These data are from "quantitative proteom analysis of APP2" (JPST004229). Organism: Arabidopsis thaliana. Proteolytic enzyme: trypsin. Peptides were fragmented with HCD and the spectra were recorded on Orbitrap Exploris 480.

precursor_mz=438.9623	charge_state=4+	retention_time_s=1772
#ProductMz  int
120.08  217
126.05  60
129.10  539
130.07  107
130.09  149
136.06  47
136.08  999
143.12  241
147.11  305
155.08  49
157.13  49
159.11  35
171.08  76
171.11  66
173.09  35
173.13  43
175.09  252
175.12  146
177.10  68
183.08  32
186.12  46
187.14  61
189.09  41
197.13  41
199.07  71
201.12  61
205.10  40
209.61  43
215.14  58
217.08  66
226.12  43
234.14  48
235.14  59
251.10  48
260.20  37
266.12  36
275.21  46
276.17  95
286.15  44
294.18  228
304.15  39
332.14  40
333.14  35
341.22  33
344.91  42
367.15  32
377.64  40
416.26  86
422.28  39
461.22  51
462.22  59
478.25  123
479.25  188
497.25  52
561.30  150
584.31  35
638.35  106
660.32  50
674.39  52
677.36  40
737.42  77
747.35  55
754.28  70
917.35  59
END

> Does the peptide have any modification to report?
Affirmative: oxidation on M5.

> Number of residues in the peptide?
It contains 15 residues.

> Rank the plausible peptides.
AGHPM[Oxidation]EDYVVSEFKK
Certainty: 99%
Competing matches: none

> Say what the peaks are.
120.08 = imm. F; 129.10 = y1-H2O; 130.09 = y1-NH3; 136.08 = imm. Y; 147.11 = y1; 266.12 = b3; 275.21 = y2; 377.64 = b7++; 422.28 = y3; 638.35 = y5; 737.42 = y6; 754.28 = b7; 917.35 = b8